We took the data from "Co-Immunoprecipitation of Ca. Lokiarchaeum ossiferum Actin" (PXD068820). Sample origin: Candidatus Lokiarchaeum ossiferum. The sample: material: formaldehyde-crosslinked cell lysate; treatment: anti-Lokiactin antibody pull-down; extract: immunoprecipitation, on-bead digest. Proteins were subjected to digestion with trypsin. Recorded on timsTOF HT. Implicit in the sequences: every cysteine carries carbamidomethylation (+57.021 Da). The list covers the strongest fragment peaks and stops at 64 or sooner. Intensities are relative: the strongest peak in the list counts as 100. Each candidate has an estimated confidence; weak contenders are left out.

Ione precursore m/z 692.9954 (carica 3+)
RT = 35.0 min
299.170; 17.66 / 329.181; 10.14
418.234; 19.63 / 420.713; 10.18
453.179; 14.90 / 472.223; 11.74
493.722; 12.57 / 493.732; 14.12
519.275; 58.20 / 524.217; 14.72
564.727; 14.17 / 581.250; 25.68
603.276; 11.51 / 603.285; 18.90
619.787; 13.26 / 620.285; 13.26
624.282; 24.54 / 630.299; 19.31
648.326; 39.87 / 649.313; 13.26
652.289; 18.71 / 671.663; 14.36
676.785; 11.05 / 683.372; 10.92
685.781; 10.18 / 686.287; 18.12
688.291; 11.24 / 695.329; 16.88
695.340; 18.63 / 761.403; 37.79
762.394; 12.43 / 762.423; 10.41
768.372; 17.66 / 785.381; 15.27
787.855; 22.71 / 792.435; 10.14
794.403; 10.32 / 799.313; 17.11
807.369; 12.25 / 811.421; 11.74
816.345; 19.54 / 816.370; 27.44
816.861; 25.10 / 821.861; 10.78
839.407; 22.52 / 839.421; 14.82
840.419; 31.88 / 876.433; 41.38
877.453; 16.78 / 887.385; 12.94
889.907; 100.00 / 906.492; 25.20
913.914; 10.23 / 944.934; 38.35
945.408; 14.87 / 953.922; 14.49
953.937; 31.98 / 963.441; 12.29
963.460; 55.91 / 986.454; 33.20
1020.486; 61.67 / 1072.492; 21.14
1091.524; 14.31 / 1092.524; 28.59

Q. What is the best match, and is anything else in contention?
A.
1. GLQFGHAGAM(+15.99)AGSDLETAEAK 0.99

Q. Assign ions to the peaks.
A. {"889.907": "y18^2", "1020.486": "y10", "519.275": "y5", "963.460": "y9", "876.433": "y8", "648.326": "y6", "944.934": "y19-H2O^2", "761.403": "y7", "986.454": "b10", "953.937": "y19^2", "816.370": "y17^2", "787.855": "y16^2", "418.234": "y4", "630.299": "y6-H2O", "299.170": "b3", "768.372": "b8", "945.408": "y19-NH3^2", "839.421": "b9", "671.663": "p-CH4SO^3", "1091.524": "y11", "493.732": "b10^2", "619.787": "y12^2", "620.285": "y12^2 13C", "807.369": "y17-H2O^2", "811.421": "a9", "821.861": "b17-NH3^2", "329.181": "y3-H2O"}

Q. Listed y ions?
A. y4, y5, y6, y7, y8, y9, y10, y11, y12, y16, y17, y18 and y19.

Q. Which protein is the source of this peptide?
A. ATP citrate synthase (NEF87_000072, A0ABY6HJT3), residues 271 to 291.

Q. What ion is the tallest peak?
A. The ion at m/z 889.907 is y18^2, corresponding to the last 18 residues (FGHAGAMAGSDLETAEAK), charge 2+.